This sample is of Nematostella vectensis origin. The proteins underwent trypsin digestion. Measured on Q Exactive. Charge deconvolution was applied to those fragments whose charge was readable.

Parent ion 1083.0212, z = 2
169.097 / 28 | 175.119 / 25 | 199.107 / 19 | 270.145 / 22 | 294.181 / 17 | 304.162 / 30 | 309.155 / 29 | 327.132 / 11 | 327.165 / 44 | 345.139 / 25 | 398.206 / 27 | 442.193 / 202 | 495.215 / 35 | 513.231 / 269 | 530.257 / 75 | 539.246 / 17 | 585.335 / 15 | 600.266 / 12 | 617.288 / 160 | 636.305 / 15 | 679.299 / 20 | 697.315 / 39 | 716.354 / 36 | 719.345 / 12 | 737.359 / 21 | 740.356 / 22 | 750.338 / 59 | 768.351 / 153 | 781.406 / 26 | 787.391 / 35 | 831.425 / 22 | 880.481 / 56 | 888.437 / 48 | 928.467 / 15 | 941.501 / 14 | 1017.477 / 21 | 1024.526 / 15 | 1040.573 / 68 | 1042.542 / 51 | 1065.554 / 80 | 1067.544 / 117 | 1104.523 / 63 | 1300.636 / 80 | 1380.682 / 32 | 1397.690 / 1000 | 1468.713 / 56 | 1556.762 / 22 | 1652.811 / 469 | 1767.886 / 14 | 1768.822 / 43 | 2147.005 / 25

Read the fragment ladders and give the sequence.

A neutral mass of 2164.028 Da follows from the precursor at m/z 1083.0212 with charge 2+.

We read the y series from the C-terminus, starting from water plus a proton (19.018):
y1 175.119: +156.101 = R
y2 304.162: +129.043 = E
y4 530.257: +226.095 = a gap that could be E + P
y5 617.288: +87.031 = S
y6 716.354: +99.066 = V
y7 787.391: +71.037 = A
y8 888.437: +101.046 = T
y9 1017.477: +129.040 = E
y10 1104.523: +87.046 = S
y12 1300.636: +196.113 = a gap that could be P + V
y13 1397.690: +97.054 = P
y14 1468.713: +71.023 = A
y16 1652.811: +184.098 = a gap that could be P + S
Taking the last y ion from MH+ leaves 512.22 = an unread stretch

b ions read from the N-terminal end; the starting point is a proton (1.007):
b2 169.097: +168.090 = a gap that could be A + P
b3 270.145: +101.048 = T
b4 398.206: +128.061 = Q
b5 513.231: +115.025 = D
b7 697.315: +184.084 = a gap that could be P + S
b8 768.351: +71.036 = A

Result: <gap 168.090>TQD<gap 184.084>AP<gap 196.113>SETAVS<gap 226.095>ER, incomplete where a mass is shown.

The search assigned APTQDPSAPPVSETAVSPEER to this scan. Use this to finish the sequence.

Gap 168.090 -> AP (168.090)
Gap 184.084 -> PS (184.085)
Gap 196.113 -> PV (196.121)
Gap 226.095 -> PE (226.095)
Total: 2164.028 Da calculated, 2164.028 Da from the precursor.

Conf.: near certain
Ion assignments: 169.097 b2; 175.119 y1; 199.107 internal PT; 270.145 b3; 294.181 internal PPV; 304.162 y2; 309.155 internal PTQ-H2O; 327.132 internal TQD-H2O; 327.165 internal PTQ; 345.139 internal TQD; 398.206 b4; 442.193 internal PTQD; 495.215 b5-H2O; 513.231 b5; 530.257 y4; 539.246 internal PTQDP; 600.266 y5-NH3; 617.288 y5; 679.299 b7-H2O; 697.315 b7; 716.354 y6; 740.356 a8; 750.338 b8-H2O; 768.351 b8; 787.391 y7; 888.437 y8; 1017.477 y9; 1104.523 y10; 1300.636 y12; 1397.690 y13; 1468.713 y14; 1652.811 y16